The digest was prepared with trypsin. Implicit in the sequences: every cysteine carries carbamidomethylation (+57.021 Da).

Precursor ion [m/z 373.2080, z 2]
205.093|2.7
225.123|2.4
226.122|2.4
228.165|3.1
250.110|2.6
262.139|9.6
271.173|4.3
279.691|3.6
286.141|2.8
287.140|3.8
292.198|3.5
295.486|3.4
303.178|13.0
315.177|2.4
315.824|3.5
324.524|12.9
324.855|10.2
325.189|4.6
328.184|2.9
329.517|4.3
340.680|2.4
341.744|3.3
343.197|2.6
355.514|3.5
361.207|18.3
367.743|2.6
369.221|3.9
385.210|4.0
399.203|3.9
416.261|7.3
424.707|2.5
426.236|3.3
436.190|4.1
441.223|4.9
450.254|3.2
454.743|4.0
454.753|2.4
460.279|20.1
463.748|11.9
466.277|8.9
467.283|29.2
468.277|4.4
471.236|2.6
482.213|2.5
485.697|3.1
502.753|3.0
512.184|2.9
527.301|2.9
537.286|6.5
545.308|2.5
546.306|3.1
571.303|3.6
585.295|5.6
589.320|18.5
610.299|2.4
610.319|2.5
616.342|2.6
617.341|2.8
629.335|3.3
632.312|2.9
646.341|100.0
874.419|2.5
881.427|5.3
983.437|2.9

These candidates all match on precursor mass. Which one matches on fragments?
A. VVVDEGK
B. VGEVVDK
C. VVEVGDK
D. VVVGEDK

It's B: VGEVVDK. Matched b and y ions: 1 for A, 7 for B, 3 for C and 2 for D.

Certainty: 99%
Assigned peaks: 262.139 y(2); 361.207 y(3); 460.279 y(4); 589.320 y(5); 646.341 y(6); 286.141 b(3); 385.210 b(4); 343.197 y(3)-H2O; 571.303 y(5)-H2O